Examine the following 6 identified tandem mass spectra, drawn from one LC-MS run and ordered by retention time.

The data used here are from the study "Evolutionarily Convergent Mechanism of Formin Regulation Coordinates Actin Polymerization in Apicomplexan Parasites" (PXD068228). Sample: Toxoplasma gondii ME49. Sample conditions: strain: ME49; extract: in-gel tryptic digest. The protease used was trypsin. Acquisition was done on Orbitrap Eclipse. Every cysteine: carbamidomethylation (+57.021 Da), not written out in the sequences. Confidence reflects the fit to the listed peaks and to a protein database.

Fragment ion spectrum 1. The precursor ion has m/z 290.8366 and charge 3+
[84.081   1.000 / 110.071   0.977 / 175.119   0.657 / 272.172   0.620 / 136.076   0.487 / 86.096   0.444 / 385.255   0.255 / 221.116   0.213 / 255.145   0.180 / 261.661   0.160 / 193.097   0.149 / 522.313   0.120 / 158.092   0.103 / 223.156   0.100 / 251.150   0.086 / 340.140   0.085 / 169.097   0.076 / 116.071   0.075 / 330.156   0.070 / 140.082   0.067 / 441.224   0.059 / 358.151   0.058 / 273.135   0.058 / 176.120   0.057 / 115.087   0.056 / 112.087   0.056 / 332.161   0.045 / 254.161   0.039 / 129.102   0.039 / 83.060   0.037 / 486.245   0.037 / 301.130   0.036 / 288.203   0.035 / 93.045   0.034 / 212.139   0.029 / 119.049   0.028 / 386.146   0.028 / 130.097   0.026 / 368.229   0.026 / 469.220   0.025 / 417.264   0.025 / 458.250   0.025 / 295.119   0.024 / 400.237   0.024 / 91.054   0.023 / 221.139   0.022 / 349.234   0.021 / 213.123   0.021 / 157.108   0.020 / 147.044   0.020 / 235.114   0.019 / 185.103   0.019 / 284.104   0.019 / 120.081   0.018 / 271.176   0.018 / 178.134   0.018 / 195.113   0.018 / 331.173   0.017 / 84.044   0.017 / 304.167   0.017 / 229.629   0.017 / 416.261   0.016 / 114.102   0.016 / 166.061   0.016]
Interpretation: KGYHLPR, probability 99%
Peak assignments: [(84.081, "immonium K-NH3"), (110.071, "immonium H"), (175.119, "y1"), (272.172, "y2"), (136.076, "immonium Y"), (86.096, "immonium L/I"), (385.255, "y3"), (255.145, "y2-NH3"), (261.661, "y4 2+"), (522.313, "y4"), (158.092, "y1-NH3"), (223.156, "int HL-CO"), (251.150, "int HL"), (169.097, "b2-NH3"), (358.151, "int GYH"), (273.135, "int YH-CO"), (176.120, "y1 isotope"), (112.087, "immonium R-NH3"), (332.161, "b3-NH3"), (254.161, "y2-H2O"), (486.245, "b4"), (301.130, "int YH"), (368.229, "y3-NH3"), (469.220, "b4-NH3"), (458.250, "a4"), (157.108, "y1-H2O"), (235.114, "b4-NH3 2+"), (331.173, "b3-H2O")]

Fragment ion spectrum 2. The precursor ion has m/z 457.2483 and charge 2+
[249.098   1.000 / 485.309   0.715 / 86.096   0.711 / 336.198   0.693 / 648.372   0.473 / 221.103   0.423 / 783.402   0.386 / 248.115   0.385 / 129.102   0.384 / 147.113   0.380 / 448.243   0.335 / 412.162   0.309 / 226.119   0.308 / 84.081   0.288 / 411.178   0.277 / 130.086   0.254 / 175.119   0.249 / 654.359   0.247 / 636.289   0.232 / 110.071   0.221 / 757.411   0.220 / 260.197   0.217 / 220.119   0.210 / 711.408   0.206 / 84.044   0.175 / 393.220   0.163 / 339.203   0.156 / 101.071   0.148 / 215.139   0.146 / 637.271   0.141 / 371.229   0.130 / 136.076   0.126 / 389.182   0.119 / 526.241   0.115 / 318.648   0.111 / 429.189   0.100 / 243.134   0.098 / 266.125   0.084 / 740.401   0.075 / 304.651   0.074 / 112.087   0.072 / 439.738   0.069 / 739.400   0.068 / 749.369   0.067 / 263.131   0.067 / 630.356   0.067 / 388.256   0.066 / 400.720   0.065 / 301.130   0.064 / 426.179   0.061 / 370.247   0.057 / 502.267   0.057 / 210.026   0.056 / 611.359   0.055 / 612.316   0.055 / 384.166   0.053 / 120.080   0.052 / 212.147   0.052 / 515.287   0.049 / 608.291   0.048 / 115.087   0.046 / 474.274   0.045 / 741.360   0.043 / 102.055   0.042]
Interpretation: QHYPQLK, probability 99%
Peak assignments: [(249.098, "b2-NH3"), (485.309, "y4"), (86.096, "immonium L/I"), (648.372, "y5"), (248.115, "b2-H2O"), (129.102, "y1-H2O"), (147.113, "y1"), (448.243, "p-H2O 2+"), (412.162, "b3-NH3"), (226.119, "int PQ"), (84.081, "immonium K-NH3"), (411.178, "b3-H2O"), (130.086, "y1-NH3"), (636.289, "b5-H2O"), (110.071, "immonium H"), (260.197, "y2"), (84.044, "immonium Q-NH3"), (393.220, "y6 2+"), (339.203, "int PQL"), (101.071, "a1"), (637.271, "b5-NH3"), (371.229, "y3-NH3"), (136.076, "immonium Y"), (389.182, "int YPQ"), (526.241, "b4"), (318.648, "b5-H2O 2+"), (429.189, "b3"), (266.125, "b2"), (749.369, "b6-H2O"), (388.256, "y3"), (301.130, "int HY"), (370.247, "y3-H2O"), (502.267, "int YPQL")]

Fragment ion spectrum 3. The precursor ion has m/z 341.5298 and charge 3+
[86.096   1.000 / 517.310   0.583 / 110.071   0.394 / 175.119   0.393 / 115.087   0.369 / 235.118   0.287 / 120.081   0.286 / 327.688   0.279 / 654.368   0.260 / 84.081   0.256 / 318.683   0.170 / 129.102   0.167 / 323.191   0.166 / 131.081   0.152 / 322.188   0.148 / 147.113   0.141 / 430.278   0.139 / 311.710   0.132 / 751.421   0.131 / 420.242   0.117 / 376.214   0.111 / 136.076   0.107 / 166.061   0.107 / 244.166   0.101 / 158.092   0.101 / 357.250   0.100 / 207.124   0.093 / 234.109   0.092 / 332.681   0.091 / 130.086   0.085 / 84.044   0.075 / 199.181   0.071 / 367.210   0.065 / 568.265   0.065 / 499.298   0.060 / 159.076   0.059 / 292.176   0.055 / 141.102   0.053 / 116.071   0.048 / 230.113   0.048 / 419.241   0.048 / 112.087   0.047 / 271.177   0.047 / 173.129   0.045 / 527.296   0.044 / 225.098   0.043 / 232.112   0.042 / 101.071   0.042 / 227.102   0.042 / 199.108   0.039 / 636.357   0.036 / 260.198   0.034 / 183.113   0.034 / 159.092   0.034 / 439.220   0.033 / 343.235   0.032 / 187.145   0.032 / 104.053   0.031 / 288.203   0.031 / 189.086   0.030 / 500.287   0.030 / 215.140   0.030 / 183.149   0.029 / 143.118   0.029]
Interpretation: LSAPHSAALR, probability 99%
Peak assignments: [(86.096, "immonium L/I"), (517.310, "y5"), (110.071, "immonium H"), (175.119, "y1"), (235.118, "int PH"), (327.688, "y6 2+"), (654.368, "y6"), (318.683, "y6-H2O 2+"), (131.081, "int SA-CO"), (430.278, "y4"), (751.421, "y7"), (376.214, "y7 2+"), (244.166, "a3"), (158.092, "y1-NH3"), (207.124, "int PH-CO"), (367.210, "y7-H2O 2+"), (499.298, "y5-H2O"), (159.076, "int SA"), (230.113, "int SAA"), (112.087, "immonium R-NH3"), (271.177, "y2-NH3"), (173.129, "a2"), (225.098, "int HS"), (636.357, "y6-H2O"), (183.113, "b2-H2O"), (288.203, "y2"), (500.287, "y5-NH3")]

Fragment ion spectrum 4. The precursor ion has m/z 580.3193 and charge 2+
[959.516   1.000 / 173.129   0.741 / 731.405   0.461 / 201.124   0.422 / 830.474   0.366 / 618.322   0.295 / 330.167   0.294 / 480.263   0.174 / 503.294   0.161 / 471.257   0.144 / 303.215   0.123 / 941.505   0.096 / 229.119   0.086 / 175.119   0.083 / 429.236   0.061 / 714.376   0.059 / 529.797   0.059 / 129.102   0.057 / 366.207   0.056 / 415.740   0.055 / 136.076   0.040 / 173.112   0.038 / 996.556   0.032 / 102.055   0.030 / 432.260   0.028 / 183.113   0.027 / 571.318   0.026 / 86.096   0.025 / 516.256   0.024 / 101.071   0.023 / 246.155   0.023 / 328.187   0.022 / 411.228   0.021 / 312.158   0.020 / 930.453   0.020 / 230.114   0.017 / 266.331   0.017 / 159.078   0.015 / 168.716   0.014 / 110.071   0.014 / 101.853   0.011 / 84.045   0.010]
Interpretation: TVEVLDAEKR, probability 99%
Peak assignments: [(959.516, "y8"), (173.129, "a2"), (731.405, "y6"), (201.124, "b2"), (830.474, "y7"), (618.322, "y5"), (330.167, "b3"), (480.263, "y8 2+"), (503.294, "y4"), (471.257, "y8-H2O 2+"), (303.215, "y2"), (941.505, "y8-H2O"), (229.119, "int VE"), (175.119, "y1"), (429.236, "b4"), (714.376, "y6-NH3"), (529.797, "y9 2+"), (366.207, "y6 2+"), (415.740, "y7 2+"), (102.055, "immonium E"), (432.260, "y3"), (183.113, "b2-H2O"), (571.318, "p-H2O 2+"), (86.096, "immonium L/I"), (328.187, "int VEV"), (411.228, "b4-H2O"), (312.158, "b3-H2O"), (84.045, "immonium E-H2O")]

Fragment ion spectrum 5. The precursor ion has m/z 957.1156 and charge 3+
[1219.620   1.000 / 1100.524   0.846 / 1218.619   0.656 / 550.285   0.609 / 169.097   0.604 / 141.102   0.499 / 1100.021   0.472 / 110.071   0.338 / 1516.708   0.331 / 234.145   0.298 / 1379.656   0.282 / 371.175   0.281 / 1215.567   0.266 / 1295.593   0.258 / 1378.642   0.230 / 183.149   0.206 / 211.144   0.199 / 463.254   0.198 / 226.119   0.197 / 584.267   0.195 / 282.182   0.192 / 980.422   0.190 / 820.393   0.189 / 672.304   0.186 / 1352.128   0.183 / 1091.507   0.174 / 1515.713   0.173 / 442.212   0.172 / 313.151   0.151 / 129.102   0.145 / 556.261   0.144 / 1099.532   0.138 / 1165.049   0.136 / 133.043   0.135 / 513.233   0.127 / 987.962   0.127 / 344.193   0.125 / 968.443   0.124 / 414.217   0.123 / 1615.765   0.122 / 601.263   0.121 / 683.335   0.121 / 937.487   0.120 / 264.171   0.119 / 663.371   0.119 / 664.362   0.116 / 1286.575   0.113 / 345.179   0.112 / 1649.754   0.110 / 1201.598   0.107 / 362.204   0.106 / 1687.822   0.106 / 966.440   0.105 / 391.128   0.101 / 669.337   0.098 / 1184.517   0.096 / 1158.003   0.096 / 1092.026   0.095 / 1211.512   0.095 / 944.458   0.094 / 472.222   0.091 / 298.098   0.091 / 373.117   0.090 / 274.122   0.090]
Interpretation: APLCTEPQSAEAVHCPGQCLISTQSK, probability 99%
Peak assignments: [(1218.619, "y11"), (550.285, "y5"), (169.097, "b2"), (141.102, "a2"), (110.071, "immonium H"), (234.145, "y2"), (1379.656, "y12 isotope"), (371.175, "int PLC"), (1378.642, "y12"), (463.254, "y4"), (584.267, "int PQSAEA"), (282.182, "b3"), (672.304, "b6"), (1515.713, "y13"), (442.212, "b4"), (313.151, "int PQS"), (129.102, "y1-H2O"), (1099.532, "y20 2+"), (133.043, "immonium C(cam)"), (513.233, "int PQSAE"), (344.193, "y3-H2O"), (414.217, "a4"), (601.263, "int PLCTE"), (264.171, "b3-H2O"), (663.371, "y6"), (345.179, "y3-NH3"), (1201.598, "y11-NH3"), (362.204, "y3"), (966.440, "b9-H2O"), (391.128, "int CTE"), (669.337, "int PGQCLI"), (1184.517, "b11"), (472.222, "int PLCT"), (373.117, "int CTE-H2O")]

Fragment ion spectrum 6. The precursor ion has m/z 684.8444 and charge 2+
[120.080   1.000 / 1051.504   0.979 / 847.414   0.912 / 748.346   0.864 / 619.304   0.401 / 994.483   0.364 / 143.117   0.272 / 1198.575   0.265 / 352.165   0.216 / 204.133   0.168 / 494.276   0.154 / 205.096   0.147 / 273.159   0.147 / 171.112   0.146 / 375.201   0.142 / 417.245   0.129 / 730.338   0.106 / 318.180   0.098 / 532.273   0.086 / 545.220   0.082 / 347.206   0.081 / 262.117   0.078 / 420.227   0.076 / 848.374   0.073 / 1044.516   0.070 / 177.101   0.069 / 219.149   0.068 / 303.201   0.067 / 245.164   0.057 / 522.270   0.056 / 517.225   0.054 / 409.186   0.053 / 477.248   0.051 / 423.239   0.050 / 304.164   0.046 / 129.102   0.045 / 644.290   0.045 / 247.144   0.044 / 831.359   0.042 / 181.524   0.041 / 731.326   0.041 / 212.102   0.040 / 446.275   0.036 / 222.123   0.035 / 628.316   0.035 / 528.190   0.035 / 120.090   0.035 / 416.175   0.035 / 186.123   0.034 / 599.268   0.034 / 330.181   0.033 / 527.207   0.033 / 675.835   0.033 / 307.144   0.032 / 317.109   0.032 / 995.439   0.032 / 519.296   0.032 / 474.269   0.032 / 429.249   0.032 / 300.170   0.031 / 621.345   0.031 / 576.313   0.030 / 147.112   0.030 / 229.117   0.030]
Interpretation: GLFGFVESDNVGK, probability 99%
Peak assignments: [(120.080, "immonium F"), (1051.504, "y10"), (847.414, "y8"), (748.346, "y7"), (619.304, "y6"), (994.483, "y9"), (143.117, "a2"), (1198.575, "y11"), (352.165, "int FGF"), (204.133, "y2"), (494.276, "a5"), (205.096, "int FG"), (171.112, "b2"), (375.201, "b4"), (417.245, "y4"), (730.338, "y7-H2O"), (318.180, "b3"), (532.273, "y5"), (347.206, "a4"), (177.101, "int FG-CO"), (219.149, "int FV-CO"), (303.201, "y3"), (522.270, "b5"), (304.164, "int GFV"), (129.102, "y1-H2O"), (247.144, "int FV"), (731.326, "y7-NH3"), (416.175, "int SDNV"), (186.123, "y2-H2O"), (675.835, "p-H2O 2+"), (317.109, "int SDN"), (300.170, "b3-H2O"), (621.345, "b6"), (147.112, "y1"), (229.117, "int VE")]